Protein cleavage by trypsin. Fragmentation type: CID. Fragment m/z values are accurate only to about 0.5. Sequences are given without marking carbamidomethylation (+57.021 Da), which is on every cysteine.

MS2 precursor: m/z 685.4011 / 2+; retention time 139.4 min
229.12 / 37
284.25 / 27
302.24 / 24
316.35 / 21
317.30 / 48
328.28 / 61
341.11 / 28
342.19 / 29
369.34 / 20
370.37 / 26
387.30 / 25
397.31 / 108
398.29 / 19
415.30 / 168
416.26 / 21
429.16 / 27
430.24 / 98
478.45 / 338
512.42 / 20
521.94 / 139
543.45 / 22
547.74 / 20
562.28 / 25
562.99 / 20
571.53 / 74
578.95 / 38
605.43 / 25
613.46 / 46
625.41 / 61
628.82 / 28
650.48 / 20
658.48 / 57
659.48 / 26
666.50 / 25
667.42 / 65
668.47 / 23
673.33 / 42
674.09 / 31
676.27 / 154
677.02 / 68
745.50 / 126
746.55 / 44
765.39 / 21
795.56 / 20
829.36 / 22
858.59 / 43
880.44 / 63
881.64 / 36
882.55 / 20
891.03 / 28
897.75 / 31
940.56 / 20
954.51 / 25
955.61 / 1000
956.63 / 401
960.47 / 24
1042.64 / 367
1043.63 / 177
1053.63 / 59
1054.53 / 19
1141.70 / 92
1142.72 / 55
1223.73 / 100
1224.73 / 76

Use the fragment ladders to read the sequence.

Precursor record: m/z 685.4011 | charge 2+ | neutral mass 1368.788 Da.

y fragments, read from the C-terminus, starting with one water and one proton (19.018):
y(n) 317.30: +298.28 = an unread stretch
y(n) 430.24: +112.94 = L/I
y(n) 543.45: +113.21 = L/I
y(n) 658.48: +115.03 = D
y(n) 745.50: +87.02 = S
y(n) 858.59: +113.09 = L/I
y(n) 955.61: +97.02 = P
y(n) 1042.64: +87.03 = S
y(n) 1141.70: +99.06 = V
From: last y ion; to: whole peptide (MH+); difference: 228.09 = maybe D + L/I, or E + V, or M + P, or N + N; order not shown

b ions: N-terminus first, starting mass one proton (1.007):
b2 229.12: +228.11 = maybe D + L/I, or E + V, or M + P, or N + N; order not shown
b3 328.28: +99.16 = V
b4 415.30: +87.02 = S
b5 512.42: +97.12 = P
b6 625.41: +112.99 = L/I
b(n) 940.56: +315.15 = maybe E + W; order not shown
b(n) 1053.63: +113.07 = L/I
b(n) 1223.73: +170.10 = maybe A + V, or G + L/I; order not shown
The gap from the last b ion to the whole peptide (MH+, less water) is 128.05, which corresponds to K/Q

These steps get as far as [gap 228.11]VSPLSDLL[gap 170.10](K/Q), leaving the gaps open. L is written for L/I.

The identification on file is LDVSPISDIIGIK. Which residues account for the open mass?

228.11: LD, 228.111 by calculation
170.10: GI, 170.106 by calculation
Calculated mass 1368.786 Da; observed 1368.788 Da.

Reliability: 99%
Fragment ions: {"229.12": "b2", "317.30": "y3", "328.28": "b3", "387.30": "a4", "397.31": "b4-H2O", "398.29": "b4-H2O isotope", "415.30": "b4", "416.26": "b4 isotope", "430.24": "y4", "478.45": "y9 2+", "512.42": "b5", "521.94": "y10 2+", "543.45": "y5", "571.53": "y11 2+", "625.41": "b6", "658.48": "y6", "659.48": "y6 isotope", "676.27": "prec-H2O 2+", "745.50": "y7", "746.55": "y7 isotope", "858.59": "y8", "940.56": "b9", "955.61": "y9", "956.63": "y9 isotope", "1042.64": "y10", "1043.63": "y10 isotope", "1053.63": "b10", "1054.53": "b10 isotope", "1141.70": "y11", "1142.72": "y11 isotope", "1223.73": "b12", "1224.73": "b12 isotope"}